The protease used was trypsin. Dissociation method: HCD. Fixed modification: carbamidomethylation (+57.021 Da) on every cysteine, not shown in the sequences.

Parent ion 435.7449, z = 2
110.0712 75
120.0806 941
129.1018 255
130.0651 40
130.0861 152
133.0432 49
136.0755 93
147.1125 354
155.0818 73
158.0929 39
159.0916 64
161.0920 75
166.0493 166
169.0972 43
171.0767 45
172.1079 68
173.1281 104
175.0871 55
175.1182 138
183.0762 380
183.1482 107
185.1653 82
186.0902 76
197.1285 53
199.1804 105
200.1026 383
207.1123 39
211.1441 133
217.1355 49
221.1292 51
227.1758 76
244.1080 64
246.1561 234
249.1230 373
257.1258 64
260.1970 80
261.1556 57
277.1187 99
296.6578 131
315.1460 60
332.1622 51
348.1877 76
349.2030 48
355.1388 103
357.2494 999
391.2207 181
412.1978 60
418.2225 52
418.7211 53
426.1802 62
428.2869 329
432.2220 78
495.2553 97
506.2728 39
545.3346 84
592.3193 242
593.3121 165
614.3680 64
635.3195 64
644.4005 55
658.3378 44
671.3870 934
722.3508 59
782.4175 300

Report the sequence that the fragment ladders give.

For the precursor at m/z 435.7449 in charge state 2+, the neutral mass is 869.475 Da.

y series, C-terminal residue first, counted from water plus a proton (19.018):
y1 147.1125: +128.0947 = K
y2 260.1970: +113.0845 = L/I
y3 357.2494: +97.0524 = P
y4 428.2869: +71.0375 = A
y5 614.3680: +186.0811 = W
y6 671.3870: +57.0190 = G
Mass difference, last y ion to MH+: 199.10 = possibly A + Q

b series, reading in from the N-terminus, initial value a proton (1.007):
b2 200.1026: +199.0953 = possibly A + Q
b3 257.1258: +57.0232 = G

These singly charged ions give only part of the sequence: <gap 199.0953>GWAPLK. L is written for L/I.

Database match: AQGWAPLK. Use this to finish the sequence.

The gap of 199.0953 is AQ, calculated 199.096.
Total: 869.476 Da calculated, 869.475 Da from the precursor.

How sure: confident, 99%
Fragment assignments: y1-H2O 129.1018; y1-NH3 130.0861; y1 147.1125; immonium W 159.0916; int AP 169.0972; a2 172.1079; b2-NH3 183.0762; int PL-CO 183.1482; b2 200.1026; int PL 211.1441; int GW 244.1080; b3 257.1258; y2 260.1970; int GWA 315.1460; y3 357.2494; int GWAP 412.1978; b4-NH3 426.1802; y4 428.2869; y5 614.3680; y6 671.3870; y7-NH3 782.4175